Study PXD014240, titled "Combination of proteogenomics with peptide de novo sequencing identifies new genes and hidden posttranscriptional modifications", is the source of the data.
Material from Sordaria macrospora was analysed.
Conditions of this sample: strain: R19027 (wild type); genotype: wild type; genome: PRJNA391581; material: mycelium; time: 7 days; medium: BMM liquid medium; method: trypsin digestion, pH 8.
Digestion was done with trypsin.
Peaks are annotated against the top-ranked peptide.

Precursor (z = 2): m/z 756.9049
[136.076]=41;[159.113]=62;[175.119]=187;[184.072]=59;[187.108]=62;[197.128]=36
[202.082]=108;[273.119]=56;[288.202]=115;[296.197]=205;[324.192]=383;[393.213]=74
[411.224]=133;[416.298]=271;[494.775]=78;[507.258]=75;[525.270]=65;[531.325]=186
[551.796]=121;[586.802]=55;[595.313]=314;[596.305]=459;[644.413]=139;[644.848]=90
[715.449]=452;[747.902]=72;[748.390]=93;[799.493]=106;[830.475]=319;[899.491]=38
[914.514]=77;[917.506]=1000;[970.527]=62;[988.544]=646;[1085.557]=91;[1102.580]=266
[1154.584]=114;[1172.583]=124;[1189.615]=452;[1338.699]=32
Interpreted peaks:
917.506 → y8
988.544 → y9
596.305 → b6
715.449 → y6
1189.615 → y11
324.192 → b3
830.475 → y7
595.313 → y11^2
416.298 → y3
1102.580 → y10
296.197 → a3
175.119 → y1
531.325 → y4
644.413 → y5
411.224 → b4
1172.583 → y11-NH3
551.796 → y10^2
288.202 → y2
202.082 → int SN
748.390 → prec-NH3^2
1085.557 → y10-NH3
644.848 → y12^2
494.775 → y9^2
507.258 → b5-H2O
393.213 → b4-H2O
747.902 → prec-H2O^2
525.270 → b5
159.113 → int VS-CO
970.527 → y9-H2O
187.108 → int VS
184.072 → int SN-H2O
273.119 → int SNA
586.802 → y11-NH3^2
899.491 → y8-H2O
197.128 → a2
1338.699 → b13
Candidate: [Glu->pyro-Glu]-ELVSNASDALDKIR
Confidence: 0.75
Next best: other - 0.25